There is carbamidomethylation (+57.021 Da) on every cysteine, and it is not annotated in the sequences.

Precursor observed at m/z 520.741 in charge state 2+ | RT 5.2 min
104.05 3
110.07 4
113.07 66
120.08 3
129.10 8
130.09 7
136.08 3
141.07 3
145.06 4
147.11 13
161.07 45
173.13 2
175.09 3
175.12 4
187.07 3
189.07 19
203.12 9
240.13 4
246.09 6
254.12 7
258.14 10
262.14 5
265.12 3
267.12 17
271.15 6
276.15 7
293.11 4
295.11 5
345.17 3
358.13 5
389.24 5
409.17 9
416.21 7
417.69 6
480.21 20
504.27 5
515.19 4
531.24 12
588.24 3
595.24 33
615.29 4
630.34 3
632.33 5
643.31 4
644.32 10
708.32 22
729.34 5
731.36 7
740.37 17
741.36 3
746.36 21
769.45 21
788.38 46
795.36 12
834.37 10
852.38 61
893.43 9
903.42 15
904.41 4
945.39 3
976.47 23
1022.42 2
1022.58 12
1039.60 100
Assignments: 746.36 y6+ | 267.12 a2+ | 147.11 y1+ | 258.14 y2-H2O+ | 893.43 y7+ | 129.10 y1-H2O+ | 130.09 y1-NH3+ | 276.15 y2+ | 632.33 y5+ | 389.24 y3+ | 504.27 y4+ | 295.11 b2+ | 729.34 y6-NH3+ | 615.29 y5-NH3+ | 120.08 immonium F | 588.24 b5-CH4SO+ | 104.05 immonium M
Putative peptide: M[Oxidation]FNQDIEK
Estimated probability: 0.99
Alternatives: n/a
Modifications: oxidation on M1; Chemical formula: C44H69N11O16S; Calculated monoisotopic mass: 1039.4644 Da; Explained intensity: 16%; Cleavages seen: 7 of 7; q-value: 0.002; Precursor neutral mass: 1039.467 Da

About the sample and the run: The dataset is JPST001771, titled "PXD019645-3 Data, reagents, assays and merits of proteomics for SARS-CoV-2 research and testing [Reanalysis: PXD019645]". Experimental condition: material: cells. Proteins were subjected to digestion with trypsin. What were the spectra measured on? Orbitrap Fusion Lumos.